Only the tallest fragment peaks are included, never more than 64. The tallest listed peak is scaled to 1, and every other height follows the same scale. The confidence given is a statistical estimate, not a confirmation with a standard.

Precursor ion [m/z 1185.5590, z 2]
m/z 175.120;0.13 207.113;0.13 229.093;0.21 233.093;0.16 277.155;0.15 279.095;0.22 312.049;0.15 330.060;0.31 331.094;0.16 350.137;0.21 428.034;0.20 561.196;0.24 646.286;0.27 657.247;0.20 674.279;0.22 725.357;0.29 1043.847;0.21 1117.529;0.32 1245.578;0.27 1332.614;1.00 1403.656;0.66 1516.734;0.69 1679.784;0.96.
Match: YDANNIYLASQYTQTYNATR
Certainty: 99%
Formula: C104H152N28O36
Share of listed intensity explained: 76%
Backbone bonds with an ion: 10 of 19
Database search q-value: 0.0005
Measured neutral mass: 2369.103 Da
Order taken from the database: Y1-D2, N4-I6, Y12-Q14, T15-T19
Peak assignments: 175.12 (y1); 229.09 (internal NN); 277.16 (internal IY); 279.10 (b2); 350.14 (b3); 561.20 (b5-NH3); 674.28 (b6-NH3); 725.36 (y6); 1117.53 (y9); 1245.58 (y10); 1332.61 (y11); 1403.66 (y12); 1516.73 (y13); 1679.78 (y14)

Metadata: Organism(s): Klebsiella pneumoniae. Experimental condition: extract: phosphopeptide enrichment. The digestion used trypsin. For these measurements the instrument was TripleTOF 5600.